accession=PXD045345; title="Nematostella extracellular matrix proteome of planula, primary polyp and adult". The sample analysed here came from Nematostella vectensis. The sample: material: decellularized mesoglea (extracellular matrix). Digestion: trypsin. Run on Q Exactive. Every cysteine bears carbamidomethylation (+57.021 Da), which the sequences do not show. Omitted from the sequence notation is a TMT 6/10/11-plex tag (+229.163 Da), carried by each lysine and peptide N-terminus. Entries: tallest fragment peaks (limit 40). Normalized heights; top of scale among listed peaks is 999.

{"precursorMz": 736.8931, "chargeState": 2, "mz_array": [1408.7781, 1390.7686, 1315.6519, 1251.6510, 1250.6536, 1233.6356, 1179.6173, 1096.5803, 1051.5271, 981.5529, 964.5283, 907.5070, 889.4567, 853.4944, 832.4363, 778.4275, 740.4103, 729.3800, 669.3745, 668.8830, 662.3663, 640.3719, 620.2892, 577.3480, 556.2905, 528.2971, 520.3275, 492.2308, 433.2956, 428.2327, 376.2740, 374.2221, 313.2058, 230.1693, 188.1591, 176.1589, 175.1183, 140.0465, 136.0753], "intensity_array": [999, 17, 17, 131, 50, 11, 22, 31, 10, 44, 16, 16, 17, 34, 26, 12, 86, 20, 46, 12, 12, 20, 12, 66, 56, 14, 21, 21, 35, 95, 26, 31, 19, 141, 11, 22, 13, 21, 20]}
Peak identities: 376.2740 y1, 433.2956 y2, 520.3275 y3, 577.3480 y4, 740.4103 y5, 853.4944 y6, 981.5529 y7, 1096.5803 y8, 492.2308 b2, 620.2892 b3, 964.5283 y7-NH3, 428.2327 b2-CH4SO, 556.2905 b3-CH4SO, 669.3745 b4-CH4SO, 832.4363 b5-CH4SO, 889.4567 b6-CH4SO, 136.0753 Y immonium, 230.1693 tag ion
Leading candidate: M[Oxidation]DQIYGSGK (high)
Modified residues: oxidation on M1
Elemental formula: C58[13C]8H107N13[15N]2O20S
Mass error: -2.0 ppm
Bonds covered: 8 of 8
Neutral mass: 1471.772 Da
Residues the ladder does not order: none